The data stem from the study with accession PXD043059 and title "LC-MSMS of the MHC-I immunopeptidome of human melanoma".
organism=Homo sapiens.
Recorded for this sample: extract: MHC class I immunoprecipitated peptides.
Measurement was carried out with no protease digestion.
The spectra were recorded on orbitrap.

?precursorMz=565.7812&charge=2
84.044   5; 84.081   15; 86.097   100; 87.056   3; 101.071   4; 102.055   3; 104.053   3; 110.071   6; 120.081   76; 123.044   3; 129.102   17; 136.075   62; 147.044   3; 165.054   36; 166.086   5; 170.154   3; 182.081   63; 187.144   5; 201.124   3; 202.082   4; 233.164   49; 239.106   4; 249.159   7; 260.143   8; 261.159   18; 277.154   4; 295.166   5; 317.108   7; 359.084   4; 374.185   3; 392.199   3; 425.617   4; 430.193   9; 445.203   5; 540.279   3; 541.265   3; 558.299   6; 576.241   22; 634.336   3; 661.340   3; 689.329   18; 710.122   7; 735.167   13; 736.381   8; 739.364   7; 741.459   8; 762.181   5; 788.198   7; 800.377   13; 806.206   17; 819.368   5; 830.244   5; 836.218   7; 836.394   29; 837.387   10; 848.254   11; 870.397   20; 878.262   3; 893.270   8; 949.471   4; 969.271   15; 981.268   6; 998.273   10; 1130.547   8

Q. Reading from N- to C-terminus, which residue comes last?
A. Tyrosine (Y).

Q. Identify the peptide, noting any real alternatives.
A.
  FLMKNSDLY (prob. 0.99)

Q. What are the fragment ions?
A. 84.081: imm K-NH3, 86.097: imm L/I, 87.056: imm N, 104.053: imm M, 120.081: imm F, 136.075: imm Y, 182.081: y1, 202.082: int NS, 233.164: a2, 260.143: int MK, 261.159: b2, 277.154: y2-H2O, 295.166: y2, 317.108: int NSD, 374.185: b3-H2O, 392.199: b3, 430.193: int NSDL, 445.203: int KNSD, 634.336: b5, 739.364: y6, 819.368: b7-NH3, 836.394: b7, 870.397: y7, 949.471: b8, 1130.547: precursor

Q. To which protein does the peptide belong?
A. SHC SH2 domain-binding protein 1 (SHCBP1, Q8NEM2), residues 477 to 485.